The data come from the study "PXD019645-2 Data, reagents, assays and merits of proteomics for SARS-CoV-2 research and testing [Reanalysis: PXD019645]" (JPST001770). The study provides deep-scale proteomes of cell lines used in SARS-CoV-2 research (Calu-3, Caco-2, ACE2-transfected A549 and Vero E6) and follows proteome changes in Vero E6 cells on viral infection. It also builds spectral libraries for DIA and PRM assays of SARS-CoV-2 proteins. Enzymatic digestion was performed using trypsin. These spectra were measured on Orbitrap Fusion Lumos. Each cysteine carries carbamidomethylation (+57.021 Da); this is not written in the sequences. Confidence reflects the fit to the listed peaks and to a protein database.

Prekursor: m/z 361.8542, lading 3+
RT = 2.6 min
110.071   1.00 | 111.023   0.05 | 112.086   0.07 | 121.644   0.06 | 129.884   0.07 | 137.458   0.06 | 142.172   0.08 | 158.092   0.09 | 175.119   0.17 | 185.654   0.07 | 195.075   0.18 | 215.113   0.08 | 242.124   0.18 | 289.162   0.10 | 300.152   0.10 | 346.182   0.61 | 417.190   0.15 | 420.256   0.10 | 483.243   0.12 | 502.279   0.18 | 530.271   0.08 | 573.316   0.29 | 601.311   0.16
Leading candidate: REMLAHGGGR
Match confidence: confident, 99%
Competing matches: none
Modifications: none; Elemental formula: C43H74N18O13S; Calculated monoisotopic mass: 1082.5403 Da; Intensity explained: 81%; Measured neutral mass: 1082.541 Da
Labelled peaks:
- y1, 175.119
- y3, 289.162
- y4, 346.182
- y5, 483.243
- y5^2, 242.124
- b3, 417.190
- b4, 530.271
- b5, 601.311
- y1-NH3, 158.092
- y2-NH3, 215.113
- a4, 502.279
- a5, 573.316
- imm(H), 110.071
- imm(R-NH3), 112.086